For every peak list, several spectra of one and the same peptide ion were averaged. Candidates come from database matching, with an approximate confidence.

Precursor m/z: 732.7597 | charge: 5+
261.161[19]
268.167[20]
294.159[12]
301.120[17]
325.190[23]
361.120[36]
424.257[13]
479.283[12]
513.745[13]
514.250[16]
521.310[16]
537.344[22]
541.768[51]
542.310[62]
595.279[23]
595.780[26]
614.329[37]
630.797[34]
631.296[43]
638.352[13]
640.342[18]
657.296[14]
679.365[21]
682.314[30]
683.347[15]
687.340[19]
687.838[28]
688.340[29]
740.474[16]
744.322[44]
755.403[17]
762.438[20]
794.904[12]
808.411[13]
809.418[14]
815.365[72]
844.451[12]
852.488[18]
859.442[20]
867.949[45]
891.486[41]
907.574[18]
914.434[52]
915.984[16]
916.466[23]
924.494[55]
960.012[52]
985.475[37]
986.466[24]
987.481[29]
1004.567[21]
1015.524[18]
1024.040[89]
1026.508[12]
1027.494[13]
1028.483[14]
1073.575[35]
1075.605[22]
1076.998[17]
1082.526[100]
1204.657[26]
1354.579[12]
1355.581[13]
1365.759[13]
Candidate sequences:
1) WNMLHPLETPRVPYIAQVMN[Deamidated]DAPAVASTDYMK (prob. 0.90)
From protein: Pyruvate dehydrogenase E1 component (aceE, P0AFG8)
Taxon: Escherichia coli
Stretches of unproven order: W1-H5, P6-Y14, M19-A22, T28-K32
Identified fragments: {"657.296": "y5", "744.322": "y6", "815.365": "y7", "914.434": "y8", "985.475": "y9", "1082.526": "y10", "541.768": "y10++", "682.314": "b5", "867.949": "b14++", "924.494": "b15++", "960.012": "b16++", "640.342": "b16+++", "1024.040": "b17++", "1073.575": "b18++", "859.442": "b14-NH3++", "915.984": "b15-NH3++", "1015.524": "b17-NH3++", "268.167": "internal-PAV", "986.466": "y9 M+1", "987.481": "y9 M+2"}

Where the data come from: Organism: Escherichia coli. Fragmentation method: HCD.